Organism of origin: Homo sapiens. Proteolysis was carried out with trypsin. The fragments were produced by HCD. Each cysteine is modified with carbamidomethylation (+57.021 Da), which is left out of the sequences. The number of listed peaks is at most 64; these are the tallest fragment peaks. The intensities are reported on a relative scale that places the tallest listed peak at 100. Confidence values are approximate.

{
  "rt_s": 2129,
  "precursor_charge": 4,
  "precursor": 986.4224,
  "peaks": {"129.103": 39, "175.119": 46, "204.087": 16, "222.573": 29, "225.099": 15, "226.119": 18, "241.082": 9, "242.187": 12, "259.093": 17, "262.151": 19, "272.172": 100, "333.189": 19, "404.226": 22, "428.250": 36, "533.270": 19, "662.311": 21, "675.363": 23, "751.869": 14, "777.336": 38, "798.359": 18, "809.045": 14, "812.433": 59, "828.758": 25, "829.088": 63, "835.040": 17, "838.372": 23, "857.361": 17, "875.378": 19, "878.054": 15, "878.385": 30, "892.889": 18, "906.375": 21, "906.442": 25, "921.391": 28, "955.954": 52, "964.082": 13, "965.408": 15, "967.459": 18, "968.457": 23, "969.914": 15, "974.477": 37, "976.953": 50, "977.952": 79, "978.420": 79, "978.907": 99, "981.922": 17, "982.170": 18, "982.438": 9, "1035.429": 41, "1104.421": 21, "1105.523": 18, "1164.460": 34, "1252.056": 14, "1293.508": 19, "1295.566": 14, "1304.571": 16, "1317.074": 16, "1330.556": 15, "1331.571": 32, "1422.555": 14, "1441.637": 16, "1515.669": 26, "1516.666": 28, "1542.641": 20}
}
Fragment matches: y1 at 175.119 | y2 at 262.151 | y3 at 333.189 | y4 at 404.226 | y5 at 533.270 | y6 at 662.311 | y7 at 777.336 | y8 at 906.375 | parent-NH3^4 at 981.922 | parent-NH3^4 iso1 at 982.170 | y9 at 1035.429 | y10 at 1164.460 | b24-NH3^2 at 1252.056 | y11 at 1293.508 | y12 at 1422.555
Candidate sequences:
- QGEDLAHVQHPTGAGPHAQEEDSQEEEEEDEEAASR picked at isotope +1, very likely, 90%
PTMs: none; Chemical formula: C158H237N49O70; Matched intensity: 20%; Backbone bonds with an ion: 12 of 35; Protein match: Transmembrane protein 51 (TMEM51, Q9NW97); Protein positions: 93-128